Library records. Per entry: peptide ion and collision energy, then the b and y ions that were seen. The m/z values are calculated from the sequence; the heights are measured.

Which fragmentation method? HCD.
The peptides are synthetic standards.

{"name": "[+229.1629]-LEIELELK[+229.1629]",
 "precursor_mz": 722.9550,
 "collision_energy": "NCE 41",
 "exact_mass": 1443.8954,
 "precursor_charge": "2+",
 "ions": {"343.254": [56, "b1"],"376.276": [66, "y1"],"472.297": [100, "b2"],"489.360": [45, "y2"],"585.381": [34, "b3"],"618.402": [27, "y3"],"714.424": [77, "b4"],"731.486": [29, "y4"],"827.508": [34, "b5"],"860.529": [20, "y5"],"956.550": [45, "b6"],"973.613": [13, "y6"],"1069.634": [11, "b7"],"1102.656": [14, "y7"]}}

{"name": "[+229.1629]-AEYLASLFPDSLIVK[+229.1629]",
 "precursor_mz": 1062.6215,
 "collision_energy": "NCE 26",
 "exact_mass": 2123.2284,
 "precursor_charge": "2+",
 "ions": {"301.207": [14, "b1"],"376.276": [67, "y1"],"430.250": [27, "b2"],"475.344": [37, "y2"],"574.350": [1, "y8^2"],"588.428": [18, "y3"],"593.313": [26, "b3"],"701.512": [3, "y4"],"706.397": [50, "b4"],"777.434": [52, "b5"],"788.544": [47, "y5"],"864.466": [33, "b6"],"903.571": [3, "y6"],"977.551": [59, "b7"],"1000.624": [100, "y7"],"1124.619": [73, "b8"],"1147.692": [47, "y8"],"1260.776": [9, "y9"],"1336.699": [9, "b10"],"1347.808": [13, "y10"],"1418.846": [7, "y11"],"1531.930": [2, "y12"],"1649.899": [2, "b13"],"1748.967": [2, "b14"]}}

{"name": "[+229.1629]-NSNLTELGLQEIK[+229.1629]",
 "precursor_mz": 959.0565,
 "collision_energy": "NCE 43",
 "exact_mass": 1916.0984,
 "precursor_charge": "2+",
 "ions": {"344.213": [63, "b1"],"376.276": [91, "y1"],"431.245": [43, "b2"],"489.360": [44, "y2"],"545.288": [100, "b3"],"618.402": [24, "y3"],"630.374": [41, "y9^2"],"658.372": [54, "b4"],"746.461": [19, "y4"],"759.420": [40, "b5"],"859.545": [7, "y5"],"888.462": [65, "b6"],"916.567": [20, "y6"],"1001.547": [19, "b7"],"1029.651": [9, "y7"],"1058.568": [32, "b8"],"1158.693": [4, "y8"],"1171.652": [8, "b9"],"1259.741": [3, "y9"],"1299.711": [3, "b10"]}}

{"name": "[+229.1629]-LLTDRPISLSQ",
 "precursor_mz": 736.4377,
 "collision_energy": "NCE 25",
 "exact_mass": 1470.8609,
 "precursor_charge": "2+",
 "ions": {"147.076": [17, "y1"],"234.108": [31, "y2"],"343.254": [46, "b1"],"347.193": [4, "y3"],"414.761": [8, "b5^2"],"434.225": [6, "y4"],"456.338": [24, "b2"],"519.829": [9, "b7^2"],"557.386": [6, "b3"],"563.345": [8, "b8^2"],"619.887": [34, "b9^2"],"644.361": [14, "y6"],"663.403": [57, "b10^2"],"672.413": [100, "b4"],"800.462": [41, "y7"],"828.514": [8, "b5"],"915.489": [3, "y8"],"1016.537": [9, "y9"],"1038.651": [2, "b7"],"1129.621": [17, "y10"],"1238.767": [4, "b9"],"1325.799": [4, "b10"]}}

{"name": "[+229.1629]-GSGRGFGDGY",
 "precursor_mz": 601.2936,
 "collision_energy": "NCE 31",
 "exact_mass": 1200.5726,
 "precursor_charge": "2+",
 "ions": {"182.081": [4, "y1"],"239.103": [5, "y2"],"322.688": [1, "b5^2"],"374.224": [1, "b2"],"396.222": [1, "b6^2"],"424.732": [1, "b7^2"],"431.245": [1, "b3"],"482.246": [100, "b8^2"],"510.757": [5, "b9^2"],"587.346": [1, "b4"],"915.396": [1, "y9"]}}

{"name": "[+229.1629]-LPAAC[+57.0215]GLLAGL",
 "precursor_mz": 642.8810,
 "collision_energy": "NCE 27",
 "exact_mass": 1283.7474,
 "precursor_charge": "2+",
 "ions": {"132.102": [9, "y1"],"189.123": [15, "y2"],"260.160": [21, "y3"],"343.254": [8, "b1"],"373.245": [13, "y4"],"511.344": [4, "b3"],"582.381": [13, "b4"],"742.412": [11, "b5"],"799.433": [96, "b6"],"912.517": [100, "b7"],"1025.602": [28, "b8"],"1096.639": [4, "b9"],"1153.660": [4, "b10"]}}

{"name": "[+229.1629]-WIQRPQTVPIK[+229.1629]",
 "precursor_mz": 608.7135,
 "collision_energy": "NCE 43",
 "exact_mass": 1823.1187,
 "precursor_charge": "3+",
 "ions": {"293.710": [5, "y3^2"],"376.276": [70, "y1"],"407.250": [9, "b4^2"],"416.250": [37, "b1"],"455.777": [2, "b5^2"],"489.360": [20, "y2"],"506.324": [3, "y7^2"],"519.806": [6, "b6^2"],"529.334": [33, "b2"],"570.330": [11, "b7^2"],"584.374": [4, "y8^2"],"586.413": [100, "y3"],"619.864": [8, "b8^2"],"648.404": [3, "y9^2"],"657.392": [19, "b3"],"668.390": [4, "b9^2"],"685.481": [7, "y4"],"704.945": [7, "y10^2"],"786.529": [4, "y5"],"813.493": [3, "b4"],"1011.640": [6, "y7"],"1038.605": [1, "b6"],"1139.652": [3, "b7"],"1238.721": [1, "b8"]}}